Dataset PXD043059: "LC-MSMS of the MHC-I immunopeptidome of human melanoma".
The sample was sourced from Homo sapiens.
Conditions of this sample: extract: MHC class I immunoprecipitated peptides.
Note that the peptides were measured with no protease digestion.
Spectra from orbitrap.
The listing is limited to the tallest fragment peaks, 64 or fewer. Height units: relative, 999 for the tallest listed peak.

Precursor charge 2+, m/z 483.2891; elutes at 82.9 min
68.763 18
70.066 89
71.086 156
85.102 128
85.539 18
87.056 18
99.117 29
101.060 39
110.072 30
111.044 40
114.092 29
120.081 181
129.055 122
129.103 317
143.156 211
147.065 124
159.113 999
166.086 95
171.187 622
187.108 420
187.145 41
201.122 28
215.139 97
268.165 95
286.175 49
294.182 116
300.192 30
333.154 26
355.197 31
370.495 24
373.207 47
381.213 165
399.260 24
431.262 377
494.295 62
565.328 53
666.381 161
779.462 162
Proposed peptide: SVLTAISKF
Confidence in the match: confident, 99%
Molecular formula: C45H76N10O13; Error: +4.5 ppm; Explained intensity: 61%; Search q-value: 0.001; Source protein: Mediator of RNA polymerase II transcription subunit 24 (MED24, O75448); Protein positions: 77-85; Protein's organism: Homo sapiens; Measured neutral mass: 964.564 Da; Residues the ladder does not order: S1-V2
Fragment annotation: y1 at 166.086, y2 at 294.182, y3 at 381.213, y4 at 494.295, y5 at 565.328, y6 at 666.381, y7 at 779.462, b2 at 187.108, b3 at 300.192, y8-NH3^2+ at 431.262, a2 at 159.113, LT-CO internal at 187.145, IS internal at 201.122, LT internal at 215.139, LTA-H2O internal at 268.165, LTA internal at 286.175, TAIS internal at 373.207, LTAI internal at 399.260, immonium F at 120.081